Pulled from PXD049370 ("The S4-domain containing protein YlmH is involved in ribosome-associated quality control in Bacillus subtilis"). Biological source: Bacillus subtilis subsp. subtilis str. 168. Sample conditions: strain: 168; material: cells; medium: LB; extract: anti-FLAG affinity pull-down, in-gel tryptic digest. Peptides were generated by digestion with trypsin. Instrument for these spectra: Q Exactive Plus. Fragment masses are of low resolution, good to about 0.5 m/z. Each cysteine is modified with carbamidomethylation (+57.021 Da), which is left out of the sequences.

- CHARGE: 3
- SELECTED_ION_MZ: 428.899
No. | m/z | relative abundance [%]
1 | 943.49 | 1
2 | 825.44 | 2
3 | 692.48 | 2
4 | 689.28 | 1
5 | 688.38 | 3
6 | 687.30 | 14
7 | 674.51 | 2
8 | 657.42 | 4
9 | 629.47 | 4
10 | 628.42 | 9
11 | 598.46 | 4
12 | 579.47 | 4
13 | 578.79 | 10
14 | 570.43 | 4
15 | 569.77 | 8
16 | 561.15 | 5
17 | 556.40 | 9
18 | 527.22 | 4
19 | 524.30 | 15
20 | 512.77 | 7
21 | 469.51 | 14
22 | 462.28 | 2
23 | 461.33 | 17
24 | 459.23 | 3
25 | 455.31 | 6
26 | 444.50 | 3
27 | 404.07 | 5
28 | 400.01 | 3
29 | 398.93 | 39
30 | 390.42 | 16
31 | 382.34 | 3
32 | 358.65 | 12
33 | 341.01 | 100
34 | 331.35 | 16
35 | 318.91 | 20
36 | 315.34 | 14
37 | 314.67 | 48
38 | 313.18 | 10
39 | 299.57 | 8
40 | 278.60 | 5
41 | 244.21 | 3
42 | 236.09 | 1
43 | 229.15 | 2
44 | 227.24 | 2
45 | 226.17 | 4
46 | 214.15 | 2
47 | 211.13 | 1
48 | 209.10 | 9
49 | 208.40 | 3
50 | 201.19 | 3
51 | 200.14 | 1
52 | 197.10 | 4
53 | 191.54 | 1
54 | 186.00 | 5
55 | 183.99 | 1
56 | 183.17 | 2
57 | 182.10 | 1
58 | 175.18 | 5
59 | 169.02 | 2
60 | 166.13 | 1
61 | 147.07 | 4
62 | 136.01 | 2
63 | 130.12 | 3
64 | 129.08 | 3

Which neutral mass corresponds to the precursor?
1283.675 Da, obtained as 3 × (m/z − 1.00728).

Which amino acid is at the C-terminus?
Lysine, symbol K.

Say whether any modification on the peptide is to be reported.
No modification to report.

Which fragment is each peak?
147.07 [y1 +K], 461.33 [y4 +ISN], 598.46 [y5 +H], 214.15 [b2 +GR], 524.30 [b5 +PVN], 687.30 [b6 +Y], 469.51 [b8^2 +HI], 313.18 [b8^3], 512.77 [b9^2 +S], 569.77 [b10^2 +N], 129.08 [y1-H2O], 244.21 [y2-NH3], 197.10 [b2-NH3], 462.28 [y4 isotope], 688.38 [b6 isotope]

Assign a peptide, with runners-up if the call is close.
1. GRPVNYHISNK 99%

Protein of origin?
Uncharacterized ABC transporter ATP-binding protein YhaQ (yhaQ, C0SPB4), residues 62 to 72.

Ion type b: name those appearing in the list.
b2, b5, b6, b8, b9 and b10.

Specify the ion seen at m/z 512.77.
The peak at m/z 512.77 is the ion b9^2, which here means the first 9 residues (GRPVNYHIS), charge 2+.